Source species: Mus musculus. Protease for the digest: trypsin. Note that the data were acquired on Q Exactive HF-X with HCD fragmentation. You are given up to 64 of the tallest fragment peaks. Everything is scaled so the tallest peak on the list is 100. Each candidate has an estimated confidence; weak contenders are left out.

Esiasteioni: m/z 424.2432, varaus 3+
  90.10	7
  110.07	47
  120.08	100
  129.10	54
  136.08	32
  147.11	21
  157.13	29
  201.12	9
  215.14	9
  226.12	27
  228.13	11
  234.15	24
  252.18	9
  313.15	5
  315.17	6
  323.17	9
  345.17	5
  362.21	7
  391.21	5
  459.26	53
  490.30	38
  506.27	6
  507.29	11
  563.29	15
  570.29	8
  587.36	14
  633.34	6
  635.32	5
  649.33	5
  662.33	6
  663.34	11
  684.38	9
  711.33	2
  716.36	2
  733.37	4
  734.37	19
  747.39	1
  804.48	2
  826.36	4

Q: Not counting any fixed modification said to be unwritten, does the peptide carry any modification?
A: None.

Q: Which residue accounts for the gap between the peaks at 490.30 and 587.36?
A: Observed 97.06, residue mass 97.05, matched to proline (P).

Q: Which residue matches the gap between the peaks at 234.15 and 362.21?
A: Delta = 128.06; match: glutamine (Q) (residue mass 128.06).

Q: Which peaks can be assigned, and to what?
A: 147.11 -> y1 +K, 234.15 -> y2 +S, 362.21 -> y3 +Q, 459.26 -> y4 +P, 684.38 -> y6 +PQ, 391.21 -> y7 2+ +P, 490.30 -> b4, 587.36 -> b5 +P, 129.10 -> y1-H2O, 345.17 -> y3-NH3, 570.29 -> y5-NH3, 563.29 -> y10-NH3 2+, 215.14 -> TL internal, 226.12 -> PQ internal, 313.15 -> PQS internal, 323.17 -> PPQ internal, 120.08 -> imm F

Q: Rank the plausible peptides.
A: KTLFPPQPQSK - almost certain, 99%